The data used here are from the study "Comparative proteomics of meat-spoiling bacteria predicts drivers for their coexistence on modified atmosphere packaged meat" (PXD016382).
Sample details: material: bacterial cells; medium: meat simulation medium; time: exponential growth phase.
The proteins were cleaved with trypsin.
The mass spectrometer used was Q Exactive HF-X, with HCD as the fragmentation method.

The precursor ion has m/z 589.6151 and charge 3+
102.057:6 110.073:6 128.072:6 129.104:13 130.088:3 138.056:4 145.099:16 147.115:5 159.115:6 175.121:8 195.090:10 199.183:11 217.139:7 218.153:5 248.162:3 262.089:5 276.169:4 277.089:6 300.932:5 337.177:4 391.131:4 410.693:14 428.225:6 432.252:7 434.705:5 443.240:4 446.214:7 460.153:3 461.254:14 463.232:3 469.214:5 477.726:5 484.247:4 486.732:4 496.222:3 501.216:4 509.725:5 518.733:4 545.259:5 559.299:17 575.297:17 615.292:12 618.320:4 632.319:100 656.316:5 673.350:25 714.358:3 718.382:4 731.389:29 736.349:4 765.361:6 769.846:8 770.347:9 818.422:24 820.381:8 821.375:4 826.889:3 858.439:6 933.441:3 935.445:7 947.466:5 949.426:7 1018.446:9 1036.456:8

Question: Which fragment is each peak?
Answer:
ion	m/z
y1 +R	175.121
y2 +T	276.169
y4 +GQ	461.254
y5 +N	575.297
y6 +G	632.319
y7 +V	731.389
y8 +S	818.422
y9 +E	947.466
b4	446.214
b5 +I	559.299
b6 +N	673.350
b6 2+	337.177
b7 +M(ox)	820.381
b7 2+	410.693
b8 +E	949.426
b9 +S	1036.456
b9 2+	518.733
y4-H2O	443.240
y6-NH3	615.292
y7-NH3	714.358
b6-NH3	656.316
b9-H2O	1018.446
b9-H2O 2+	509.725
internal NM(ox)	262.089
internal M(ox)E	277.089
internal NM(ox)E	391.131
imm. E	102.057

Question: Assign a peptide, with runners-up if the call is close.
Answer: KGEMINM(ox)ESVGNGQTR
P(correct): 0.90
Next best: n/a

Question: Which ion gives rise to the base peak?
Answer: The peak at m/z 632.319 is the ion y6, which here means the last 6 residues (GNGQTR), charge 1+.